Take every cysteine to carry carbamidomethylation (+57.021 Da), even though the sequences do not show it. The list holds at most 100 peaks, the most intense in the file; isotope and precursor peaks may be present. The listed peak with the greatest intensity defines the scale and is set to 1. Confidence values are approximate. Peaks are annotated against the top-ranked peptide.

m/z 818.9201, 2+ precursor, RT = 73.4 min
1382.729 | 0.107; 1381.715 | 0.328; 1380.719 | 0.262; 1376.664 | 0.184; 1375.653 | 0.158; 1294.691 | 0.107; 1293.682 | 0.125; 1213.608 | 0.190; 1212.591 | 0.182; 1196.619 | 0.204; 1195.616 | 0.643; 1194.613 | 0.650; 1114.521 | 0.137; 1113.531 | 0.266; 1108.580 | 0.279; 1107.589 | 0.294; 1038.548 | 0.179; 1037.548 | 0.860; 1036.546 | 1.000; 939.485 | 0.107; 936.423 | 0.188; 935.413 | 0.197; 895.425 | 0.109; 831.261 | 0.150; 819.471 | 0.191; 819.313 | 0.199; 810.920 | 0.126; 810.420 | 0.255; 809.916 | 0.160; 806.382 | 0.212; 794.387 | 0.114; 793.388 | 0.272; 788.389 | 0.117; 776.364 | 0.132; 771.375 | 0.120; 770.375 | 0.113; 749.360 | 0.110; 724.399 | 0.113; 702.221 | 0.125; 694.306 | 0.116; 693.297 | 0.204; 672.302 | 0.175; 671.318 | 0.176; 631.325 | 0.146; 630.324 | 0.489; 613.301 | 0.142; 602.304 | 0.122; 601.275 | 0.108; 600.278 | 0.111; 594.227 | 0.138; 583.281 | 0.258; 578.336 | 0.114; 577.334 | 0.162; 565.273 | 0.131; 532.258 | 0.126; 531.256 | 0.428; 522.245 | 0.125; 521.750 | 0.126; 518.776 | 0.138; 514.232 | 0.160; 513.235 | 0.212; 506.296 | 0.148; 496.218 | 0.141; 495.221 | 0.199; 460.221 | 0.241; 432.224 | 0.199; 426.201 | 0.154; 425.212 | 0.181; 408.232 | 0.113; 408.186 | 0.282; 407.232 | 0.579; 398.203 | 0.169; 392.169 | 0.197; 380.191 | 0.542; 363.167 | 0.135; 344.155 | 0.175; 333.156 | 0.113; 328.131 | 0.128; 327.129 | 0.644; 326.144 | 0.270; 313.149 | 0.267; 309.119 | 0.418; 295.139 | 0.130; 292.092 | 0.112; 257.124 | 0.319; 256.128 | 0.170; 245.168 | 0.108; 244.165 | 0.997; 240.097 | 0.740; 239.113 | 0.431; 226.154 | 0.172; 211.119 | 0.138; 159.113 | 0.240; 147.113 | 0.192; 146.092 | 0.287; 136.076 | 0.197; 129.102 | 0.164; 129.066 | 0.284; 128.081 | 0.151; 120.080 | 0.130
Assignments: 120.080 F immonium, 129.102 y1-H2O+, 136.076 Y immonium, 147.113 y1+, 226.154 y2-H2O+, 239.113 b2-H2O+, 240.097 b2-NH3+, 244.165 y2+, 245.168 y2+ isotope, 256.128 int SAP, 257.124 b2+, 295.139 int PTN-H2O, 313.149 int PTN, 326.144 b3-H2O+, 327.129 b3-NH3+, 328.131 b3-NH3+ isotope, 333.156 int NFA, 344.155 b3+, 363.167 int TNF, 407.232 y3+, 408.232 y3+ isotope, 425.212 b4-H2O+, 426.201 b4-NH3+, 432.224 int NFAV, 460.221 int PTNF, 506.296 y4+, 513.235 b5-NH3+, 518.776 y9++, 531.256 int PTNFA, 532.258 int PTNFA isotope, 577.334 y5+, 578.336 y5+ isotope, 583.281 b6-H2O+, 630.324 int PTNFAV, 631.325 int PTNFAV isotope, 724.399 y6+, 809.916 precursor-H2O++, 810.420 precursor-H2O++ isotope, 810.920 precursor-H2O++ 2nd isotope, 895.425 b9-H2O+, 939.485 y8+, 1036.546 y9+, 1037.548 y9+ isotope, 1038.548 y9+ 2nd isotope, 1107.589 y10+, 1113.531 b11-H2O+, 1194.613 y11+, 1195.616 y11+ isotope, 1196.619 y11+ 2nd isotope, 1212.591 b12-H2O+, 1293.682 y12+, 1294.691 y12+ isotope, 1375.653 b13-H2O+, 1376.664 b13-H2O+ isotope, 1380.719 y13+, 1381.715 y13+ isotope, 1382.729 y13+ 2nd isotope
Plausible peptides:
#1 QQSVSAPTNFAVYPK [99%]
Chemical formula: C74H113N19O23
Calculated mass: 1635.8257 Da
Protein match: DUOX (MEDL_49121, A0A8S3TS27)
Position in protein: 512-526
Species: Mytilus edulis
Residues the ladder does not order: T8-N9

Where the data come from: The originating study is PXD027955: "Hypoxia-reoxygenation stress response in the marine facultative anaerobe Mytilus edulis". The sample was sourced from Mytilus edulis. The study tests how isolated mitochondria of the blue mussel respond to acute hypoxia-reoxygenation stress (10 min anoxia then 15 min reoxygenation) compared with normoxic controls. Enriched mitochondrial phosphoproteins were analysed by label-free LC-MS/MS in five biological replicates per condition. Sample details: material: digestive gland mitochondria; extract: phosphoprotein enrichment; treatment: normoxic control. The sample was digested using trypsin. Acquisition instrument: Q Exactive.